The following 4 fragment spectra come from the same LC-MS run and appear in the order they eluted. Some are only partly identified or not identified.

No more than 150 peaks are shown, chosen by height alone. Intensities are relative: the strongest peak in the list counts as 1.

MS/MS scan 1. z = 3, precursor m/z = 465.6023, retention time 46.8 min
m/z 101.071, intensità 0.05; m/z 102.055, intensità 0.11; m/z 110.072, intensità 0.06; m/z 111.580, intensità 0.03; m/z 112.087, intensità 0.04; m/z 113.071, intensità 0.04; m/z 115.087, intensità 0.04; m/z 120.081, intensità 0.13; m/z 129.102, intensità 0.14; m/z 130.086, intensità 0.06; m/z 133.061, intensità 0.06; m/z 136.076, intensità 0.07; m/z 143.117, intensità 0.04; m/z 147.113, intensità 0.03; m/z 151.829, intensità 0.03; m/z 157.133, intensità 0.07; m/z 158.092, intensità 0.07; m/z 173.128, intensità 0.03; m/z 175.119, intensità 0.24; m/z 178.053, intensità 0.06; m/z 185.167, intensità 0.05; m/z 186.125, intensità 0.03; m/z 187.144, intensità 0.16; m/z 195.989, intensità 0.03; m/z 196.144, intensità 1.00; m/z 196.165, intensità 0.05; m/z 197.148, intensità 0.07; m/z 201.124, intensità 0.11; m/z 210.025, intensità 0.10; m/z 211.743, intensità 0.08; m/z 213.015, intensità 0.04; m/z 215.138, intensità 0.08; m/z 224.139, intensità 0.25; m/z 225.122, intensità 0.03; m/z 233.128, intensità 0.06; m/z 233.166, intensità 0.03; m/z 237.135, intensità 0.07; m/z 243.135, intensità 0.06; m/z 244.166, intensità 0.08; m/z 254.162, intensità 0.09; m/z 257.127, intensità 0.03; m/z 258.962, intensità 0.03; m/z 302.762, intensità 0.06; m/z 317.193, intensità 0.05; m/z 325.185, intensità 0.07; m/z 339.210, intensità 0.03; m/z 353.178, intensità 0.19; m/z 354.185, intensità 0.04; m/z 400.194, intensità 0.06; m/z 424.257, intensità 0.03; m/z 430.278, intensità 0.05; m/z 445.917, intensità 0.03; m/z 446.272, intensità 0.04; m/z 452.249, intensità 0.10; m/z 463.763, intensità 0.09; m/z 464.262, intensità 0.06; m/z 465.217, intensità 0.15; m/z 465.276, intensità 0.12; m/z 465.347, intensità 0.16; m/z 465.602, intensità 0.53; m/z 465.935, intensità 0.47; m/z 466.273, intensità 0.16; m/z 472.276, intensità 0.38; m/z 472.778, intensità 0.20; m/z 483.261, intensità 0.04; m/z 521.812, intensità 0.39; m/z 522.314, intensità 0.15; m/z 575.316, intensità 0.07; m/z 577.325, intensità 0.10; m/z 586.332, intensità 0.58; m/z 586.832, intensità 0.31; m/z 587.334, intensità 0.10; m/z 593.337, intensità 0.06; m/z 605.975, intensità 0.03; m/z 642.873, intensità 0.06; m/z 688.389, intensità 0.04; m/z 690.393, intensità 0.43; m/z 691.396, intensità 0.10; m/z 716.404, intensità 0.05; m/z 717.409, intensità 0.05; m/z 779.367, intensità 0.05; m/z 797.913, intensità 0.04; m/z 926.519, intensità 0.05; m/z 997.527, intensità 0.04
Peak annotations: -
Top hit: unknown

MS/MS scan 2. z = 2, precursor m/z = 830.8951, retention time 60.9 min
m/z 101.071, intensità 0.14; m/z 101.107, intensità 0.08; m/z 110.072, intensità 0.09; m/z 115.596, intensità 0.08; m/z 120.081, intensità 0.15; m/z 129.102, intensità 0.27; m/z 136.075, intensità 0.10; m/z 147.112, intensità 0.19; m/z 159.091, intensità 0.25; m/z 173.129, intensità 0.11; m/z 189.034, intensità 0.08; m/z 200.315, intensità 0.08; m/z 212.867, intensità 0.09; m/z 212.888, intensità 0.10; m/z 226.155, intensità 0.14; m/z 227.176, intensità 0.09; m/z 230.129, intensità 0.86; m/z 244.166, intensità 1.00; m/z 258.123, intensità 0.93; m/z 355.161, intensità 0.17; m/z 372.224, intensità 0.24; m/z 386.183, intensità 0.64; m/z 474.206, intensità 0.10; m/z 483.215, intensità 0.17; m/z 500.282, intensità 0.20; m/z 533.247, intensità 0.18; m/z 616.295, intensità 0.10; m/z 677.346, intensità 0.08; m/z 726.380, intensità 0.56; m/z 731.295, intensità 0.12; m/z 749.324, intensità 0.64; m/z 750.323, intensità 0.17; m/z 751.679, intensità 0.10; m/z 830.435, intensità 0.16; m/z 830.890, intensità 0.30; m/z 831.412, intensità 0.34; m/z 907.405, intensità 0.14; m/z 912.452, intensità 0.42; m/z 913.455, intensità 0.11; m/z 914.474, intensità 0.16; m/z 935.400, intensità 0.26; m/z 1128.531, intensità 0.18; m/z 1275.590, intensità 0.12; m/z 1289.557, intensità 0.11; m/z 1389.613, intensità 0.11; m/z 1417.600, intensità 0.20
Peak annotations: -
Top hit: unknown

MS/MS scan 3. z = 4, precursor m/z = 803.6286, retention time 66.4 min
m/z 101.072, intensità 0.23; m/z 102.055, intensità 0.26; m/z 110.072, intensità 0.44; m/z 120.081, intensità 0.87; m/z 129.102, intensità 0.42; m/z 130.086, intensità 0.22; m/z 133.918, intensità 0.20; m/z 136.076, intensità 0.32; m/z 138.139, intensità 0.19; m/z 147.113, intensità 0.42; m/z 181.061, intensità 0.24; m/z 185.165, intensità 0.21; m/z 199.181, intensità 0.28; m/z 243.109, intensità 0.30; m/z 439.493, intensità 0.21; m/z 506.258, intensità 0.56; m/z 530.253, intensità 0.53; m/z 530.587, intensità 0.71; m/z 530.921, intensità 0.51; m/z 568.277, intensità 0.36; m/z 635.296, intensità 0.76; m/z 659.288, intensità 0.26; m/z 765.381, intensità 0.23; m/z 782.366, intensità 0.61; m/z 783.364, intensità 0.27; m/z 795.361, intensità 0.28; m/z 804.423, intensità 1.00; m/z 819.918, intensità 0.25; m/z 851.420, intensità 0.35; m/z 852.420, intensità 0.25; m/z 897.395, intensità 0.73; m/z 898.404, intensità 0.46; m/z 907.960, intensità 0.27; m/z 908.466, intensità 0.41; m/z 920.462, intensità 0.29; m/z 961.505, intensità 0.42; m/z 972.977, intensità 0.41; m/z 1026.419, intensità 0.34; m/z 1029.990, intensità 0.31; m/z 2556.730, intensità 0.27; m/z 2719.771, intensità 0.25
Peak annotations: -
Top hit: unknown

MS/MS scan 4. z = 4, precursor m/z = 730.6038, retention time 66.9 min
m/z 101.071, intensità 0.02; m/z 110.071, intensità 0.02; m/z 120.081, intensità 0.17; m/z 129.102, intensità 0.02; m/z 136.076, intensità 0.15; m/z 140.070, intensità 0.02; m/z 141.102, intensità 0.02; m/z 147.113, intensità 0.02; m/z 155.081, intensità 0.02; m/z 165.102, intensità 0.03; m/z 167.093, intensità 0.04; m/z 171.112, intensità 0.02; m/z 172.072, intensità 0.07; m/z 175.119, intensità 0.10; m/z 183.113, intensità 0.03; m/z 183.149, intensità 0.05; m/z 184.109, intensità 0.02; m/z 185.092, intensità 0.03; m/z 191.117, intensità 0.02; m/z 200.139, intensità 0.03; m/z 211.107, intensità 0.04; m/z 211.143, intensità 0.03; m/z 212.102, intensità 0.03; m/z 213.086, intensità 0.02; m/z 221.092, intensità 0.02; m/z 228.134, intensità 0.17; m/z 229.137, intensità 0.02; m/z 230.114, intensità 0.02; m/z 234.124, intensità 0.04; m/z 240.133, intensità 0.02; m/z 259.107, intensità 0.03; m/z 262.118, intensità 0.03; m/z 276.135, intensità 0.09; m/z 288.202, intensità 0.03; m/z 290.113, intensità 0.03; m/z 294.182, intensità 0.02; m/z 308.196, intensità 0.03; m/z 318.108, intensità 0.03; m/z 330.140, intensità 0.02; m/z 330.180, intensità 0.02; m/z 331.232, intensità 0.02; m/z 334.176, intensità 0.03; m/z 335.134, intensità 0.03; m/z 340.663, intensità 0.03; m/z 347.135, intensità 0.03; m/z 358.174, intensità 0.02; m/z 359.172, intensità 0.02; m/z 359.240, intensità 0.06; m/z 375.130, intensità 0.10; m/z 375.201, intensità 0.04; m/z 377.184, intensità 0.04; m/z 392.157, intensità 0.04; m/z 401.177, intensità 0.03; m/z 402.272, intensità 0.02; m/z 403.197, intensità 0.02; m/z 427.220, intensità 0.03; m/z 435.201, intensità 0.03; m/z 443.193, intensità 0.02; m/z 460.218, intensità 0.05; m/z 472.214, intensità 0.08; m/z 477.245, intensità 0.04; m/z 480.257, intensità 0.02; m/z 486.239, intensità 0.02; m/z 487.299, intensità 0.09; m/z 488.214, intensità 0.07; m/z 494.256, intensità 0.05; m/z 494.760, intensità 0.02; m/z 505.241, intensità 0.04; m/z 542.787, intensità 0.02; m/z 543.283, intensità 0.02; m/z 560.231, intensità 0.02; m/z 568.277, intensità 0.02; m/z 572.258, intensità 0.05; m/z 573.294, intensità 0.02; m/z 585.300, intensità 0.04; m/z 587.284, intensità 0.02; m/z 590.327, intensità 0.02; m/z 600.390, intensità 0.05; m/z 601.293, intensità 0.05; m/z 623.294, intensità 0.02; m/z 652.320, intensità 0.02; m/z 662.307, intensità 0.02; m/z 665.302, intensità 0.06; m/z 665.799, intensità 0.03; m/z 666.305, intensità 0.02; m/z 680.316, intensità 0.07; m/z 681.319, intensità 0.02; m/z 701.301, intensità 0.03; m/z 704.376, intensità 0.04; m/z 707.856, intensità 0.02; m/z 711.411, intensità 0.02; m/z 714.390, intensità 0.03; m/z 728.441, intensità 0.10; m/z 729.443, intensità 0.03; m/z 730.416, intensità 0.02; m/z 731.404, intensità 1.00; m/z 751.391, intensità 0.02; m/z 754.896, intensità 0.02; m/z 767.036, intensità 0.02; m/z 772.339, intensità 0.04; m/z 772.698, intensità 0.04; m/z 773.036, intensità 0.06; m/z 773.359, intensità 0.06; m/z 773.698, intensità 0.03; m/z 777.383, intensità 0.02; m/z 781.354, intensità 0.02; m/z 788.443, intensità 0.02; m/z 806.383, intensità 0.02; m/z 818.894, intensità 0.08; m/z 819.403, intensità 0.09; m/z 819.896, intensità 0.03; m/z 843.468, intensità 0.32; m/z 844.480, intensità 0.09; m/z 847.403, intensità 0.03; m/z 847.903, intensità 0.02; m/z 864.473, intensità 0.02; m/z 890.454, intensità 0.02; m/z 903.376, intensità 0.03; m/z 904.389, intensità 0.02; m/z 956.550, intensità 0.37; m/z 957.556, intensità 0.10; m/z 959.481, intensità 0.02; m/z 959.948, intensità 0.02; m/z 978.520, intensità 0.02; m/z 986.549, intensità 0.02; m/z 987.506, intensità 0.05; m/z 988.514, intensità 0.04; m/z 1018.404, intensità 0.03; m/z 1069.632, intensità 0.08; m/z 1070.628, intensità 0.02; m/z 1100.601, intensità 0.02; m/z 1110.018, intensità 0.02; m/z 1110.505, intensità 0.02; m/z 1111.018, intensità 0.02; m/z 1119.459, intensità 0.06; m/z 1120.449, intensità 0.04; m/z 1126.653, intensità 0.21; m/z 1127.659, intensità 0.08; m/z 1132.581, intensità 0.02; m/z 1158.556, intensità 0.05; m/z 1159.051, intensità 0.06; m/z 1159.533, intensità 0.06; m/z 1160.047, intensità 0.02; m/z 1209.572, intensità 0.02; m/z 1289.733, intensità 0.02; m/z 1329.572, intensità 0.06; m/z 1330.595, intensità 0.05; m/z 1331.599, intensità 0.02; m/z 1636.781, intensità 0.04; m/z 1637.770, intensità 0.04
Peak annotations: [(175.119, "y1 +R"), (435.201, "y3 +ME"), (572.258, "y4 +H"), (701.301, "y5 +E"), (772.339, "y6 +A"), (903.376, "y7 +M"), (1018.404, "y8 +D"), (1119.459, "y9 +T"), (560.231, "y9^2"), (1329.572, "y11 +PI"), (665.302, "y11^2"), (1636.781, "y14 +PPI"), (818.894, "y14^2"), (1110.018, "y19^2"), (1158.556, "y20^2 +P"), (772.698, "y20^3"), (806.383, "y21^3 +T"), (228.134, "b2 +IN"), (375.201, "b3 +F"), (443.193, "y7-H2O^2"), (211.107, "b2-NH3"), (358.174, "b3-NH3"), (486.239, "b4-NH3"), (587.284, "b5-NH3"), (200.139, "a2"), (308.196, "int. PPI"), (318.108, "int. DMA"), (359.172, "int. FQT-H2O"), (377.184, "int. FQT"), (427.220, "int. PITD"), (680.316, "int. PGMLSH[Carbamidomethyl]"), (101.071, "imm. Q"), (110.071, "imm. H"), (120.081, "imm. F"), (229.137, "b2 M+1"), (665.799, "y11^2 M+1"), (666.305, "y11^2 M+2"), (681.319, "int. PGMLSH[Carbamidomethyl] M+1"), (773.036, "y20^3 M+1"), (819.403, "y14^2 M+1"), (1159.051, "y20^2 M+1")]
Top hit: INFQTPGMLSH[Carbamidomethyl]PPIPITDMAEHMER (toss-up, 60%) / INFQTPGM[Carbamidomethyl]LSHPPIPITDMAEHMER (long shot, 15%)
These differ only in where the modification sits.

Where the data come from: Species listed for the study: Mus musculus and Rattus norvegicus. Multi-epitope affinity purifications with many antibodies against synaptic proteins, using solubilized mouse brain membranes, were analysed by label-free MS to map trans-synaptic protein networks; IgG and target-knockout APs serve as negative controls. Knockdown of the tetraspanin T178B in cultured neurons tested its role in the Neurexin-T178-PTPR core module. Brain or neuron membrane fractions solubilized in CL-91, affinity-purified, run briefly on SDS-PAGE, lanes cut in two sections, in-gel trypsin digest; nanoLC C18, acetic acid/acetonitrile gradient, Orbitrap Elite (CID top10) or Q Exactive HF-X (HCD top25), positive mode. Peptides were produced with trypsin as the protease.